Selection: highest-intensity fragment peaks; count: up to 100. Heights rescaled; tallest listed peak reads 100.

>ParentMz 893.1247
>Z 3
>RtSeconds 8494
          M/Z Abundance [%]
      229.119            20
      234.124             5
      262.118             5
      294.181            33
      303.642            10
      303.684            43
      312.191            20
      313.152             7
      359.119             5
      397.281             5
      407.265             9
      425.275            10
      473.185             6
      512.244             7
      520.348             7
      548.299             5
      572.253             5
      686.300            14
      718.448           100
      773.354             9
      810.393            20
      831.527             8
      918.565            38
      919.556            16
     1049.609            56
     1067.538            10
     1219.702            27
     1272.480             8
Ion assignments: b2 at 229.119, int(NF-CO) at 234.124, int(NF) at 262.118, y2 at 294.181, int(IPT) at 312.191, int(PNT) at 313.152, int(DEN) at 359.119, y3 at 407.265, int(IPTL) at 425.275, int(PNTAQ) at 512.244, y4 at 520.348, b5 at 572.253, b6 at 686.300, y6 at 718.448, y7 at 831.527, y8 at 918.565, y9 at 1049.609, y11 at 1219.702
Sequence: LDVDENPNTAQNFGIMSIPTLLFK
P(correct): 0.90
Elemental formula: C120H189N29O38S
Mass error: +2.0 ppm
Explained intensity: 74%
Cleavages seen: 11 of 23
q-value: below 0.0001
From protein: Thioredoxin (trxA, A0AAX1K2Q5)
Organism: Streptococcus mutans
Neutral mass: 2676.352 Da
Order taken from the database: L1-D2, V3-E5, P7-F13, G14-I15, P19-T20, F23-K24

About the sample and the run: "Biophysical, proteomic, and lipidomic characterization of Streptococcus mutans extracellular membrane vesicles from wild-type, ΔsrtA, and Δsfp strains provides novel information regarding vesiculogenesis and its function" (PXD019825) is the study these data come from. Organism of origin: Streptococcus mutans serotype C. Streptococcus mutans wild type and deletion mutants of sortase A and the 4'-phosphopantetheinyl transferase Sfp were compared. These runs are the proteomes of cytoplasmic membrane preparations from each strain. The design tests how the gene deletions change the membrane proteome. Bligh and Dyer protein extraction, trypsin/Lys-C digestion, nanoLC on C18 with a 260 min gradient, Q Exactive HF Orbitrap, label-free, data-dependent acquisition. Conditions of this sample: material: cytoplasmic membrane; medium: Terleckyj defined medium; genotype: wild type. Enzyme used for proteolysis: trypsin. The mass spectrometer used for acquisition was Q Exactive HF.